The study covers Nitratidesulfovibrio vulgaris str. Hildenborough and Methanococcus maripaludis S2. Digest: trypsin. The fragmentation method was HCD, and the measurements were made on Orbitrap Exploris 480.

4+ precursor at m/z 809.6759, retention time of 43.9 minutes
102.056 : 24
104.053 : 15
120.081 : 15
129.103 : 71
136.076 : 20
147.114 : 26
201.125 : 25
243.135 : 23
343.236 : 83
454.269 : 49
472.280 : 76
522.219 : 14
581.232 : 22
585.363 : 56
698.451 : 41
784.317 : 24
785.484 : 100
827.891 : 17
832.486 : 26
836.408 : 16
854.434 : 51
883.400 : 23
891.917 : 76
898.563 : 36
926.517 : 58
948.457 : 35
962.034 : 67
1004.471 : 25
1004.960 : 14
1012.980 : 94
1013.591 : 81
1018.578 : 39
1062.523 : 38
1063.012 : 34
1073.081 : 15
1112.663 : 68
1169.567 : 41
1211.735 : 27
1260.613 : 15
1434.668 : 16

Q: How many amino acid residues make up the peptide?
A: Residue count: 29.

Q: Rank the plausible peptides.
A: DYKDFDMNGNKVGIGQLEVVDLSILEPVK (very high)

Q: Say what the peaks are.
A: y7 = 785.484; b18^2 = 1012.980; y3 = 343.236; y9 = 1013.591; b16^2 = 891.917; y4 = 472.280; y1-H2O = 129.103; y10 = 1112.663; y5 = 585.363; y4-H2O = 454.269; y6 = 698.451; b21^2 = 1169.567; b19^2 = 1062.523; y8 = 898.563; b17^2 = 948.457; y11 = 1211.735; y1 = 147.114; b18-NH3^2 = 1004.471; int(LS) = 201.125; immonium E = 102.056; b6 = 784.317; int(LE) = 243.135; b16-NH3^2 = 883.400; immonium Y = 136.076; b15^2 = 827.891; b23-H2O^2 = 1260.613; immonium M = 104.053; immonium F = 120.081; b4 = 522.219